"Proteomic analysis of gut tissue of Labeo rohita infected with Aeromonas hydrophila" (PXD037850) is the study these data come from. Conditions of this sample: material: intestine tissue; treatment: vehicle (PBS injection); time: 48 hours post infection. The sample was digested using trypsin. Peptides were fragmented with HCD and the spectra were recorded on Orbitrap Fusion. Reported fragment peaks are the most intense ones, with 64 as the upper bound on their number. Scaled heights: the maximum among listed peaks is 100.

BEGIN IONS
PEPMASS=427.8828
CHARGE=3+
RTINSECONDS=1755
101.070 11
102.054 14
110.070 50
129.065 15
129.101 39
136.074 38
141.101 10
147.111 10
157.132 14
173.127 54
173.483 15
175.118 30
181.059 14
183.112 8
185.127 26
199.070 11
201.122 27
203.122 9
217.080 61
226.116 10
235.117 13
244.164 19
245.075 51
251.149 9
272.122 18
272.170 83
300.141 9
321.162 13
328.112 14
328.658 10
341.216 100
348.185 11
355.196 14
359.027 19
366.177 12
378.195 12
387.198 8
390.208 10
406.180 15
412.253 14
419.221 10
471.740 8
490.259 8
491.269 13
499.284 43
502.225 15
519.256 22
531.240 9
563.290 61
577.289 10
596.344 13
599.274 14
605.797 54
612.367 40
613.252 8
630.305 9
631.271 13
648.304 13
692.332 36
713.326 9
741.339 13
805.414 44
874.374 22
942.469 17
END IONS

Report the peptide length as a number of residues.
12 residues long.

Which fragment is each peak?
* 101.07 = a2
* 102.05 = imm(E)
* 110.07 = imm(H)
* 129.07 = b2
* 136.07 = imm(Y)
* 175.12 = y1
* 471.74 = y7++
* 563.29 = y4
* 577.29 = y10++
* 605.80 = y11++
* 692.33 = y5
* 805.41 = y6
* 942.47 = y7

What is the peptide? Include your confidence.
AGGGPHIEPQYR
Estimated confidence: 99%
Other possibilities: none found

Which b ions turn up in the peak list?
b2.

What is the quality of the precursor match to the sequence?
Calculated m/z 427.8827 implies an error of +0.3 ppm.

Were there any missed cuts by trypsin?
No missed sites.